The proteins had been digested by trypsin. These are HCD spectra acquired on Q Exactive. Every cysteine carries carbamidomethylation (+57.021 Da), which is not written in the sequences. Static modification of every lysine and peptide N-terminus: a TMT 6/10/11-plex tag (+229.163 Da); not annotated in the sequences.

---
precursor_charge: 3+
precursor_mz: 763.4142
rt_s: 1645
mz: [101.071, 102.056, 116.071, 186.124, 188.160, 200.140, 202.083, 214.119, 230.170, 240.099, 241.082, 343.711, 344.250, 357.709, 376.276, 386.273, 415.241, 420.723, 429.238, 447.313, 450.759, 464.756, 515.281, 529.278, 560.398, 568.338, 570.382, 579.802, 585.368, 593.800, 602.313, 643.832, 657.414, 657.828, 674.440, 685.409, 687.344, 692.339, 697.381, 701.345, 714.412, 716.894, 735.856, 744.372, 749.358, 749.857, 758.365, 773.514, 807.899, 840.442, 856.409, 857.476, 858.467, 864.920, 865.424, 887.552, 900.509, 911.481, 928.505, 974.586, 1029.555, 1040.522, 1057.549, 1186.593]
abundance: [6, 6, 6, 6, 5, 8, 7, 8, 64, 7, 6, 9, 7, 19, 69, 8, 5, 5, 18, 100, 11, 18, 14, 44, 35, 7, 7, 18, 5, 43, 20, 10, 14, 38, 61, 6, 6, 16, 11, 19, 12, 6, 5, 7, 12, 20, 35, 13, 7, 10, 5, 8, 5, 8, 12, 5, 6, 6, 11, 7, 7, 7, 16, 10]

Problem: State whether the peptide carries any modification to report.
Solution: Yes (methylation on E5).

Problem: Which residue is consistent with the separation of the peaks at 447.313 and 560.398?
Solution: Observed difference: 113.085. Matching residue: leucine or isoleucine (L/I). Residue mass: 113.084.

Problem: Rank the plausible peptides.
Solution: RQAEE(me)AEEQSNVNLAK
Estimated probability: 0.90

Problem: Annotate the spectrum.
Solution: immonium Q (101.071), immonium E (102.056), int. NV-CO (186.124), int. SN (202.083), int. NV (214.119), cleaved tag (230.170), b4++ (357.709), y1 (376.276), b1 (386.273), b5-NH3++ (420.723), b5++ (429.238), y2 (447.313), b6++ (464.756), b7++ (529.278), y3 (560.398), b3-NH3 (568.338), b3 (585.368), b8++ (593.800), y4-NH3 (657.414), b9++ (657.828), y4 (674.440), b10-H2O++ (692.339), b4-NH3 (697.381), b10++ (701.345), b4 (714.412), b11-H2O++ (749.358), b11-NH3++ (749.857), b11++ (758.365), y5 (773.514), b12++ (807.899), b5-NH3 (840.442), b13-NH3++ (856.409), b5 (857.476), b13++ (864.920), b13++ isotope (865.424), y6 (887.552), a6 (900.509), b6-NH3 (911.481), b6 (928.505), y7 (974.586), a7 (1029.555), b7-NH3 (1040.522), b7 (1057.549), b8 (1186.593)

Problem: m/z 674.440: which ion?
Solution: The peak at m/z 674.440 is assigned to y4, which represents the last 4 residues (NLAK), charge 1+.

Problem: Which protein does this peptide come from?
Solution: Myosin-4 (Myh4, Q5SX39), residues 1884 to 1899; it is shared, with other genes numbering 1.